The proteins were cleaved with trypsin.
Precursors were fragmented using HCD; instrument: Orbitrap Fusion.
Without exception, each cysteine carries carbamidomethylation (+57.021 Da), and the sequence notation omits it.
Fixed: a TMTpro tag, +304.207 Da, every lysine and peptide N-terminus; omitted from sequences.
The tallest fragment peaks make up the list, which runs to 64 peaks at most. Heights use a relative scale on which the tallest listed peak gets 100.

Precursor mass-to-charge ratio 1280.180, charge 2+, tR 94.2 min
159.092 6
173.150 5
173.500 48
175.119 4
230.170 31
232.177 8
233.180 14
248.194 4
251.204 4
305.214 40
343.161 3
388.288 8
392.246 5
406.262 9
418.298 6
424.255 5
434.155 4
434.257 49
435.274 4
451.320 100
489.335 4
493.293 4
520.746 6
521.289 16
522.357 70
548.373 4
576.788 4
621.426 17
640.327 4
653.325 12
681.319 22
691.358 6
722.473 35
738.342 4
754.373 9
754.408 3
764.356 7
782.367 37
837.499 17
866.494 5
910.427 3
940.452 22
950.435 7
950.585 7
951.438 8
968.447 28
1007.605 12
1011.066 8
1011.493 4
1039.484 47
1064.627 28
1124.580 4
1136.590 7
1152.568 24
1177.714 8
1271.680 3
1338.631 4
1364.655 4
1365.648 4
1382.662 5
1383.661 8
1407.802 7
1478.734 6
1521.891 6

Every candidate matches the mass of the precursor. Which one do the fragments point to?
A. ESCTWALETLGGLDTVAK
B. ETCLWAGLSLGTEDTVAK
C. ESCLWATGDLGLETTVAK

A, that is, ESCTWALETLGGLDTVAK. b and y ions that find a matching peak: 18 for A, 6 for B and 9 for C.

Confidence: secure
Annotation: {"159.092": "imm W", "305.214": "intact tag", "343.161": "internal GGLD", "406.262": "a1", "434.257": "b1", "451.320": "y1", "493.293": "a2", "521.289": "b2", "522.357": "y2", "621.426": "y3", "653.325": "a3", "681.319": "b3", "722.473": "y4", "754.373": "a4", "764.356": "b4-H2O", "782.367": "b4", "837.499": "y5", "940.452": "a5", "950.435": "b5-H2O", "950.585": "y6", "968.447": "b5", "1007.605": "y7", "1011.493": "a6", "1039.484": "b6", "1064.627": "y8", "1124.580": "a7", "1152.568": "b7", "1177.714": "y9", "1271.680": "precursor-NH3++", "1364.655": "b9-H2O", "1365.648": "b9-H2O isotope", "1382.662": "b9", "1383.661": "b9 isotope", "1407.802": "y11"}